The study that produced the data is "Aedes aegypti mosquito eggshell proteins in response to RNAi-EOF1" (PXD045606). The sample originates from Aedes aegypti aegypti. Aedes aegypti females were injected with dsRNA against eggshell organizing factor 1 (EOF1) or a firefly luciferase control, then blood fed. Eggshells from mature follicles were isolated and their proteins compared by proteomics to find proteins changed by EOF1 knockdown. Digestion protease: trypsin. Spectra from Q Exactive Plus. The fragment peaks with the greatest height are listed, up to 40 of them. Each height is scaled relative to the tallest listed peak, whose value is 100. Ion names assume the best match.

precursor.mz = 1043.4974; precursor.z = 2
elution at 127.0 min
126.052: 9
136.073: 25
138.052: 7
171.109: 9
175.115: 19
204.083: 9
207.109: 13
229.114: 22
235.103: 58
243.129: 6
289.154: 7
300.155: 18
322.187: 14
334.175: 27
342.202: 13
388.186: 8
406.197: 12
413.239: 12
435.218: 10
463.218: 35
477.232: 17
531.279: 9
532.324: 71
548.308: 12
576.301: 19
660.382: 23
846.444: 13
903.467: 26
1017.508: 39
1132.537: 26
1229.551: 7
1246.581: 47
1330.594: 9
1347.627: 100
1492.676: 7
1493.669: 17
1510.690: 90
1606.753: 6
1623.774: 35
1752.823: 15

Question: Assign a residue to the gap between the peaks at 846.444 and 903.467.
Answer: The interval measures 57.023 and matches glycine (G), residue mass 57.021.

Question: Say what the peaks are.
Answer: y2 +FR = 322.187, y4 +PL = 532.324, y5 +Q = 660.382, y7 +GE = 846.444, y8 +G = 903.467, y9 +N = 1017.508, y10 +D = 1132.537, y11 +N = 1246.581, y12 +T = 1347.627, y13 +Y = 1510.690, y14 +L = 1623.774, y15 +E = 1752.823, b3 +YAV = 334.175, b4 +E = 463.218, b5 +L = 576.301, y11-NH3 = 1229.551, y12-NH3 = 1330.594, y13-H2O = 1492.676, y13-NH3 = 1493.669, y14-NH3 = 1606.753, a5 = 548.308, internal-AVE = 300.155, internal-VEL = 342.202, internal-ELY-H2O = 388.186, internal-ELY = 406.197, internal-AVEL = 413.239

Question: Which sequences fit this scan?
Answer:
1. YAVELYTNDNGGEQPLFR	99%

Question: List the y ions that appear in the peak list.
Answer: y2, y4, y5, y7, y8, y9, y10, y11, y12, y13, y14 and y15.

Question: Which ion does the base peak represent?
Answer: m/z 1347.627 = y12; the last 12 residues (TNDNGGEQPLFR), charge 1+.

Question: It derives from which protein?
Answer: AAEL006126-PA (AaeL_AAEL006126, Q177I5), residues 1793 to 1810; it is shared, with other genes numbering 2.